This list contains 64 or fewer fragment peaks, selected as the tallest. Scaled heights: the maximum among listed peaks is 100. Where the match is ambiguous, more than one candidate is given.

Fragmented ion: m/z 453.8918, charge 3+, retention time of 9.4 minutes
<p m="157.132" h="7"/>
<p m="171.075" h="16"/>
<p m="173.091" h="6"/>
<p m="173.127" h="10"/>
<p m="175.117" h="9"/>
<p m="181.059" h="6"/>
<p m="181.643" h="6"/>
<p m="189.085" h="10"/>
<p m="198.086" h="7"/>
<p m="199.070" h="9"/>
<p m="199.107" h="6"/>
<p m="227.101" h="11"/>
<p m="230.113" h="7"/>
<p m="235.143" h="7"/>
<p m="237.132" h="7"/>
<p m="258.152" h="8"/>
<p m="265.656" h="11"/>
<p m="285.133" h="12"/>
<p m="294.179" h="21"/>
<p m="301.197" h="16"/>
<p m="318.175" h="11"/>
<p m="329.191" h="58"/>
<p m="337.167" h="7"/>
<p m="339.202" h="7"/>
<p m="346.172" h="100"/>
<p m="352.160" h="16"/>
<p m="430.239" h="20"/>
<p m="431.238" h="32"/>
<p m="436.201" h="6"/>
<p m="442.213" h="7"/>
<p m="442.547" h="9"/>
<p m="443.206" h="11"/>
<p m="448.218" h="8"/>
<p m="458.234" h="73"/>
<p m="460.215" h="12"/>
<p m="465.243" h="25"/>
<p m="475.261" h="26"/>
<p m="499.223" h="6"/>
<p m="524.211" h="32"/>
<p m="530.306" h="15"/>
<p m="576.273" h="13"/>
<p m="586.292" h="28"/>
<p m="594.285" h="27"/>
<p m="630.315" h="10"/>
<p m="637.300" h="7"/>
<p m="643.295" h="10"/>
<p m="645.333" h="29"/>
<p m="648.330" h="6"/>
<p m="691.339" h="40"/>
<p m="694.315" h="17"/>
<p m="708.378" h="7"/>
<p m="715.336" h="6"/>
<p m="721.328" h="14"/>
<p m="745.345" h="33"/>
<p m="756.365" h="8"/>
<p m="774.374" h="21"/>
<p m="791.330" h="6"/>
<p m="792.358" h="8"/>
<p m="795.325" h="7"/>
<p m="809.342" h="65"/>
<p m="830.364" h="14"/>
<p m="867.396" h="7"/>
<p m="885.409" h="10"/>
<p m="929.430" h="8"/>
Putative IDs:
* RTAEQEDVHFK: secure, 99%
PTMs: none | Formula: C58H90N18O20 | Calculated mass: 1358.6579 Da | Precursor mass error: -3.2 ppm | Share of listed intensity explained: 40% | Cleavages seen: 8 of 10 | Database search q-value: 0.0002 | Source protein: Calcium channel YVC1 (YVC1, Q12324) | Species: Saccharomyces cerevisiae | Observed mass: 1358.654 Da | Peptide ends: one end was not made by the enzyme
What each peak is:
- y(2), 294.179
- y(3), 431.238
- y(4), 530.306
- y(4)^2, 265.656
- y(5), 645.333
- y(6), 774.374
- b(2), 258.152
- b(3), 329.191
- b(4), 458.234
- b(5), 586.292
- b(6), 715.336
- b(7), 830.364
- b(8), 929.430
- y(6)-18, 756.365
- y(7)-17, 885.409
- y(7)-17^2, 443.206
- b(5)-17^2, 285.133
- a(3), 301.197
- a(4), 430.239
- prec-17^3, 448.218
- int DVH, 352.160

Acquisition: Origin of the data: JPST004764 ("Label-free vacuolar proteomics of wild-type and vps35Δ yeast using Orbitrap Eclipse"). The sample is from Saccharomyces cerevisiae. Vacuole isolation from stationary-phase cells; digestion with the Preomics iST kit; label-free DDA on an Orbitrap Eclipse with FAIMS (-45/-65 V); Proteome Discoverer search against UniProt yeast, 1% FDR. Conditions of this sample: strain: BY4741; material: isolated vacuoles; genotype: vps35 deletion; time: stationary phase. The proteins were cleaved with trypsin. Fragmentation: HCD; instrument: Orbitrap Eclipse.